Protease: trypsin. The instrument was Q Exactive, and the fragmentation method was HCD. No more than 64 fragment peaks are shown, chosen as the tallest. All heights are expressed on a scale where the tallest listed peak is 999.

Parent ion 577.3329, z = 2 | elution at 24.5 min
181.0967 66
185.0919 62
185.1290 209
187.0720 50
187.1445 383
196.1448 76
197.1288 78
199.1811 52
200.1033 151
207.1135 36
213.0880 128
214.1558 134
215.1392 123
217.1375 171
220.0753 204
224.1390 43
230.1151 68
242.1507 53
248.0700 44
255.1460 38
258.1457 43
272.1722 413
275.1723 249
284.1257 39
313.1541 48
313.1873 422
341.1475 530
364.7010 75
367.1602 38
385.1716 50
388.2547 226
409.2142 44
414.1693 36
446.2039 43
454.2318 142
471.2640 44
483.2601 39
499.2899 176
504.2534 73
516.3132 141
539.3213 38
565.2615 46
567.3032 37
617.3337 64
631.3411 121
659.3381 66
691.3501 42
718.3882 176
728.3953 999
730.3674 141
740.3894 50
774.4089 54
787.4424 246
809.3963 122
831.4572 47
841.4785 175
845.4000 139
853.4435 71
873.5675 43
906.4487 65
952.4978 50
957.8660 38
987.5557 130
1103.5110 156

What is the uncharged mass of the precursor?
A neutral mass of 1152.651 Da follows from (m/z − 1.00728) × 2.

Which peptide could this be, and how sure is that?
  IAQLPDQIGAK [99%]

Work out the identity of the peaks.
728.40 is y7 | 341.15 is internal-PDQ | 313.19 is b3 | 275.17 is y3 | 388.25 is y4 | 185.13 is b2 | 499.29 is y5-NH3 | 841.48 is y8 | 454.23 is internal-QLPD | 516.31 is y5 | 631.34 is y6 | 364.70 is y7 2+ | 242.15 is internal-IGA | 258.15 is y3-NH3